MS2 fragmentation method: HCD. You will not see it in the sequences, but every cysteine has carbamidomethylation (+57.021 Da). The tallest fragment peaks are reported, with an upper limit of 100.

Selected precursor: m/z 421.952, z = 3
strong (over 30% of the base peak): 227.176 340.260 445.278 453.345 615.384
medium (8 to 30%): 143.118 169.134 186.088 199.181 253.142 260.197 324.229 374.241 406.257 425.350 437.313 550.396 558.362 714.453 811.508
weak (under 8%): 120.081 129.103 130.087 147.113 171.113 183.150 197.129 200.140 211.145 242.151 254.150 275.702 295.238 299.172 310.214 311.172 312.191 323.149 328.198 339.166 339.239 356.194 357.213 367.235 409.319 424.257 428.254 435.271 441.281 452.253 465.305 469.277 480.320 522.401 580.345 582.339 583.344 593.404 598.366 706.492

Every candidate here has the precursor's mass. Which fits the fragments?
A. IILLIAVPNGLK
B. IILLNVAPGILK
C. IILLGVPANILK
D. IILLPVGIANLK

Answer: D, IILLPVGIANLK. How many b and y ions does each candidate match? 7 for A, 7 for B, 9 for C and 14 for D.

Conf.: 99%
What each peak is:
ion	m/z
y_1-H2O	129.103
y_1-NH3	130.087
internal GI-CO	143.118
y_1	147.113
internal PV-CO	169.134
internal GI	171.113
internal LP-CO	183.150
internal AN	186.088
internal PV	197.129
a_2	199.181
internal LP	211.145
b_2	227.176
internal GIA	242.151
internal PVG	254.150
y_2	260.197
internal IAN	299.172
internal LPV	310.214
internal LLP	324.229
b_3	340.260
internal GIAN	356.194
y_3-NH3	357.213
internal LPVG	367.235
y_3	374.241
y_8 2+	406.257
a_4	425.350
y_4-NH3	428.254
internal ILLP	437.313
y_4	445.278
b_4	453.345
a_5	522.401
b_5	550.396
y_5	558.362
y_6	615.384
b_7	706.492
y_7	714.453
y_8	811.508